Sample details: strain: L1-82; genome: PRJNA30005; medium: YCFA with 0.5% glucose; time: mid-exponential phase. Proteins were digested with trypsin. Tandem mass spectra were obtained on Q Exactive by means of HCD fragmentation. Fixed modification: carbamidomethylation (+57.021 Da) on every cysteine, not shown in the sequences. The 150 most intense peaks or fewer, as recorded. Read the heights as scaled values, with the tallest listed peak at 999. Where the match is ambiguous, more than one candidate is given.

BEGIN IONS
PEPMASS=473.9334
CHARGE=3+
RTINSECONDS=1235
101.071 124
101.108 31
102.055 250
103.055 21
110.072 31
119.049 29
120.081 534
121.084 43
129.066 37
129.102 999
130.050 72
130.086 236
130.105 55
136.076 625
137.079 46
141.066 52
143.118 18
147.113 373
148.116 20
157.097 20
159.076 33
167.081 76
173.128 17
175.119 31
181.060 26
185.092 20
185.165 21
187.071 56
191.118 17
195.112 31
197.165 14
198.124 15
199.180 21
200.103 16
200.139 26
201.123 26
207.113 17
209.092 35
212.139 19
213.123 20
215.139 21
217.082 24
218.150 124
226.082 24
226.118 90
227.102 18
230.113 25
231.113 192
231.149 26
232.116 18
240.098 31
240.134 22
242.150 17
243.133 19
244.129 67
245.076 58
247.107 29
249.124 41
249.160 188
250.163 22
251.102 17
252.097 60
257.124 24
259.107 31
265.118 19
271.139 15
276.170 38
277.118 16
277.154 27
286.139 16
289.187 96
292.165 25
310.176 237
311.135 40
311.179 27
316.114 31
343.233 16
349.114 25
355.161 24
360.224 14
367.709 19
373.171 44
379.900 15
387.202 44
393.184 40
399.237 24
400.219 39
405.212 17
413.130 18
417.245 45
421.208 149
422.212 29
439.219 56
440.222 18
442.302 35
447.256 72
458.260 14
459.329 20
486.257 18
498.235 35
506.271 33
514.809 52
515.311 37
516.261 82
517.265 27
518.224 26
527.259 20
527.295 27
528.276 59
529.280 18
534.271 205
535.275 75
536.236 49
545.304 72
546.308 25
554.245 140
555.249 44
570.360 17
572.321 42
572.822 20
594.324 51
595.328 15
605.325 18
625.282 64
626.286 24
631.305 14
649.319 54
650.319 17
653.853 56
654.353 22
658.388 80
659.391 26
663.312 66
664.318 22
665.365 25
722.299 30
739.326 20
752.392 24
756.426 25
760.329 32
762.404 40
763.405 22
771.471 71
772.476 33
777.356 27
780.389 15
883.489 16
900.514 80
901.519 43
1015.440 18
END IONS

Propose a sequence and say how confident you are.
LYDKELLQQAAK (prob. 0.99)

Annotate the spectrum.
- imm(Q), 101.071
- imm(K), 101.108
- imm(E), 102.055
- y1-H2O, 129.102
- y1-NH3, 130.086
- y1-H2O iso1, 130.105
- imm(Y), 136.076
- imm(Y) iso1, 137.079
- y1, 147.113
- y1 iso1, 148.116
- y2-H2O, 200.139
- y2-NH3, 201.123
- y2, 218.150
- a2, 249.160
- a2 iso1, 250.163
- int. QAA, 271.139
- b2, 277.154
- y3, 289.187
- int. DKE-H2O, 355.161
- int. DKE, 373.171
- y4-H2O, 399.237
- y4-NH3, 400.219
- y4, 417.245
- int. DKEL, 486.257
- y9²⁺, 514.809
- y9²⁺ iso1, 515.311
- y5-NH3, 528.276
- y5-NH3 iso1, 529.280
- int. YDKE, 536.236
- y5, 545.304
- y5 iso1, 546.308
- y10²⁺, 572.321
- y10²⁺ iso1, 572.822
- b5-H2O, 631.305
- b5, 649.319
- b5 iso1, 650.319
- y11²⁺, 653.853
- y11²⁺ iso1, 654.353
- y6, 658.388
- y6 iso1, 659.391
- b6, 762.404
- b6 iso1, 763.405
- y7, 771.471
- y7 iso1, 772.476
- y8-NH3, 883.489
- y8, 900.514
- y8 iso1, 901.519

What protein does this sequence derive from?
Cytidylate kinase (cmk_3, C7GEB5), residues 31 to 42.

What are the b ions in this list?
b2, b5 and b6.

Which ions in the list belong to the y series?
y1, y2, y3, y4, y5, y6, y7, y8, y9, y10 and y11.

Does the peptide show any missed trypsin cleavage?
Uncut after K4; total 1.